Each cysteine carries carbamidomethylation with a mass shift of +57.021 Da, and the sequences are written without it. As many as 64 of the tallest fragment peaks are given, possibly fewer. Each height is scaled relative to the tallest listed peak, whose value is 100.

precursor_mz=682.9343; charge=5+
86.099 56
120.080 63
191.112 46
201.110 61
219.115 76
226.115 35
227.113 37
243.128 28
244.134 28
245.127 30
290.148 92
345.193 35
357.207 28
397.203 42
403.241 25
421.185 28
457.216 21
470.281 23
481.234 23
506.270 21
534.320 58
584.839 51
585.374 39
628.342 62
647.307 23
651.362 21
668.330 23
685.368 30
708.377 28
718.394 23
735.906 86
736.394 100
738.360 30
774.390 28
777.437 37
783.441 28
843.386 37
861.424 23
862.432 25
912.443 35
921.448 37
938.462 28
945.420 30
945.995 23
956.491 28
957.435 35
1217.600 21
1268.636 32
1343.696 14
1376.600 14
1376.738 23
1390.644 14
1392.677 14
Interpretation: AFAM[+15.9949]IIDKLEEDINSSM[+15.9949]TNSTAASRPPVTLR, 0.90
Monoisotopic mass: 3409.6858 Da | Error: -14.8 ppm | Cleavages seen: 8 of 30 | Protein's organism: Homo sapiens
Identified fragments: 585.374 is y5, 534.320 is y10++, 584.839 is y11++, 685.368 is y13++, 735.906 is y14++, 219.115 is b2, 290.148 is b3, 1392.677 is b12, 86.099 is imm L/I, 120.080 is imm F

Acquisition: The sample derives from Homo sapiens. Experimental condition: strain: 201B7 induced pluripotent stem cell line (passage 32); material: cell lysate tryptic digest. Proteolysis: trypsin. Which instrument? TripleTOF 5600.